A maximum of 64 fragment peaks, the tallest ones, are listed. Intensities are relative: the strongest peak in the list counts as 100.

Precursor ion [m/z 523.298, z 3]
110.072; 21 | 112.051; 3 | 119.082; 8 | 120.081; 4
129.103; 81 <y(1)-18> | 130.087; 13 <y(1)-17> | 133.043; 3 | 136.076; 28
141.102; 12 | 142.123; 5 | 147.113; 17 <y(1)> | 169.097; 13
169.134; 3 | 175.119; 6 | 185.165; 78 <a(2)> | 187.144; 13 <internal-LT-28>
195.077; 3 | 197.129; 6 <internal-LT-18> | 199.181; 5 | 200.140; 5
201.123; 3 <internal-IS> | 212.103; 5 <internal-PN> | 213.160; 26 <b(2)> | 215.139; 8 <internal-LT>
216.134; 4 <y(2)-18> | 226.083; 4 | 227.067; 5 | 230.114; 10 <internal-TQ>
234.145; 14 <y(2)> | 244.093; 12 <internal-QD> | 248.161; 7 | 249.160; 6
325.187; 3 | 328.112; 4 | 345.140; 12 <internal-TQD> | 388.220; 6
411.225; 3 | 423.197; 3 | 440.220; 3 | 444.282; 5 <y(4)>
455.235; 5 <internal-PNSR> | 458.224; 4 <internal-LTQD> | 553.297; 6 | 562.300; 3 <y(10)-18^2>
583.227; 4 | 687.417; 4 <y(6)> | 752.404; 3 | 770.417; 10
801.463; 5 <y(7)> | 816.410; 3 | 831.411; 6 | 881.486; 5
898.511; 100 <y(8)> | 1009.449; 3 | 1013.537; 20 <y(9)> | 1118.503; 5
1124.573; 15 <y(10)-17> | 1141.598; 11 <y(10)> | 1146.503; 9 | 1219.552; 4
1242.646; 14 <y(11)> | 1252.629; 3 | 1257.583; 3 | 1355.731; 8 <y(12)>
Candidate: VILTQDPNSRPISK (very strong, 99%)
PTMs: none
Calculated mass: 1566.8730 Da
Observed mass: 1566.872 Da

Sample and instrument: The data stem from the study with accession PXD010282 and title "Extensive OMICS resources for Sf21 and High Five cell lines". The study's record names Spodoptera frugiperda and Trichoplusia ni. The sample: strain: Sf21; material: cells; extract: tryptic peptides, high pH reversed-phase prefractionated; method: MaxQuant Andromeda peak list, HCD FTMS. Proteolytic enzyme: trypsin. The peak lists were processed by MaxQuant, which moves fragments of known charge to their 1+ m/z.